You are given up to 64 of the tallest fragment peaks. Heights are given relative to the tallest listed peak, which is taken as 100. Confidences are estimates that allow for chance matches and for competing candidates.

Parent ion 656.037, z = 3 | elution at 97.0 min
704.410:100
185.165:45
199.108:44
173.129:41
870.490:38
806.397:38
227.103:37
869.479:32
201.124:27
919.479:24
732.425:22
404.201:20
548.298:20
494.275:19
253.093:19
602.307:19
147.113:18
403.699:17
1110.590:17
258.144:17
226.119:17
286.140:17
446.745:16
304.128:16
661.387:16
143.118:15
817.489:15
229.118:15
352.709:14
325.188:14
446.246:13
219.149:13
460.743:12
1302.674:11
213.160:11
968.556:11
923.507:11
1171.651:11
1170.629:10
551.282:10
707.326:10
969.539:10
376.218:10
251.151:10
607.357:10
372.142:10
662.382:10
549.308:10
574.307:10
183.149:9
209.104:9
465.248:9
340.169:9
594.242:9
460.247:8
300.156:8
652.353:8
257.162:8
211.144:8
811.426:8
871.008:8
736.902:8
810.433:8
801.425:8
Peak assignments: 494.275 is y4; 607.357 is y5; 704.410 is y6; 352.709 is y6(2+); 817.489 is y7; 227.103 is b2; 551.282 is b5; 199.108 is a2; 325.188 is int PQV
Rank 1: PEPQVKLEDILPLAFTR
Reliability: 0.90
PTMs: none
Monoisotopic mass: 1965.0935 Da
Explained intensity: 24%
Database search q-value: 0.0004
Organism: Bos taurus
Measured neutral mass: 1965.089 Da
Specificity: one end was not made by the enzyme
Residues the ladder does not order: P1-E2, P3-V5, K6-I10, A14-R17

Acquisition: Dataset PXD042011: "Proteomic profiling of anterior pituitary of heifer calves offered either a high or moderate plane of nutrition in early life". The specimen is from Bos taurus. Conditions of this sample: material: anterior pituitary; time: 21 weeks of age. The peptides come from proteins digested with trypsin. These are HCD spectra acquired on Q Exactive HF.